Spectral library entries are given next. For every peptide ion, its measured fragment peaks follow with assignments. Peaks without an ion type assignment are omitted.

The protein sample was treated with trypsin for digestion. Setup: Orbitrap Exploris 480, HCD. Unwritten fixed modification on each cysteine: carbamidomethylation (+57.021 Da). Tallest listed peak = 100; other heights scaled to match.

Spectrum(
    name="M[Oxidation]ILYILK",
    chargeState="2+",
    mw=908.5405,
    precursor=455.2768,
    peakList=[(129.1022, 56, "y1-18"), (130.0863, 44, "y1-17"), (136.0758, 62, "Imm-Y"), (147.1131, 80, "y1"), (199.1811, 13, "internal IL-28"), (227.1763, 10, "internal IL"), (233.1320, 100, "a2"), (249.1595, 30, "internal LY-28"), (260.1968, 58, "y2"), (261.1273, 21, "b2"), (277.1546, 58, "internal LY"), (310.2146, 11, "b3-64"), (373.2806, 25, "y3"), (374.2113, 19, "b3"), (390.2392, 36, "internal ILY"), (423.2778, 35, "parent-64^2"), (473.2771, 19, "b4-64"), (536.3449, 33, "y4"), (586.3611, 20, "b5-64"), (632.4052, 11, "y5-17"), (649.4290, 56, "y5")]
)
Assignment confidence: high

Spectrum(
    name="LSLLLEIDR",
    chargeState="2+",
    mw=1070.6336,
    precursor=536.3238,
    peakList=[(173.1287, 25, "a2"), (175.1191, 34, "y1"), (183.1132, 24, "b2-18"), (199.1804, 23, "internal LL-28"), (201.1233, 30, "b2"), (227.1755, 11, "internal LL"), (296.1967, 42, "b3-18"), (314.2070, 12, "b3"), (403.2305, 14, "y3"), (532.2723, 31, "y4"), (645.3566, 100, "y5"), (758.4400, 64, "y6"), (871.5239, 36, "y7"), (958.5572, 38, "y8")]
)
Assignment confidence: high

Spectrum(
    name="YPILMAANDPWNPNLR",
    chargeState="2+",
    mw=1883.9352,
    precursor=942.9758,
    peakList=[(136.0759, 12, "Imm-Y"), (175.1193, 6, "y1"), (183.1493, 17, "internal PI-28"), (211.1439, 19, "internal PI"), (227.1746, 3, "internal IL"), (233.1283, 15, "a2"), (245.1318, 3, "internal LM"), (261.1232, 27, "b2"), (324.2280, 23, "internal PIL"), (356.1967, 4, "b3-18"), (374.2072, 18, "b3"), (455.2707, 6, "internal PILM"), (459.2968, 8, "a4"), (487.2911, 15, "b4"), (499.2990, 23, "y4"), (526.3065, 6, "internal PILMA"), (597.3427, 4, "internal PILMAA"), (613.3430, 6, "y5"), (618.3310, 4, "b5"), (879.4443, 4, "y7-17"), (896.4734, 100, "y7"), (1011.5007, 8, "y8"), (1125.5422, 15, "y9"), (1196.5807, 23, "y10"), (1267.6162, 32, "y11"), (1398.6592, 32, "y12"), (1511.7445, 23, "y13"), (1624.8301, 8, "y14")]
)
Assignment confidence: high

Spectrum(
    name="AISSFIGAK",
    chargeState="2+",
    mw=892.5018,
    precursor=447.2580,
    peakList=[(120.0807, 8, "Imm-F"), (129.1017, 4, "y1-18"), (130.0863, 2, "y1-17"), (147.0769, 1, "internal SS-28"), (147.1129, 5, "y1"), (157.1337, 100, "a2"), (175.0716, 1, "internal SS"), (185.1286, 16, "b2"), (200.1398, 1, "y2-18"), (201.1234, 2, "y2-17"), (218.1499, 5, "y2"), (235.1069, 1, "internal SF"), (275.1713, 22, "y3"), (304.1291, 11, "internal SSF-18"), (322.1397, 7, "internal SSF"), (388.2556, 10, "y4"), (535.3235, 5, "y5"), (622.3574, 7, "y6"), (691.3790, 3, "y7-18"), (709.3874, 62, "y7")]
)
Assignment confidence: high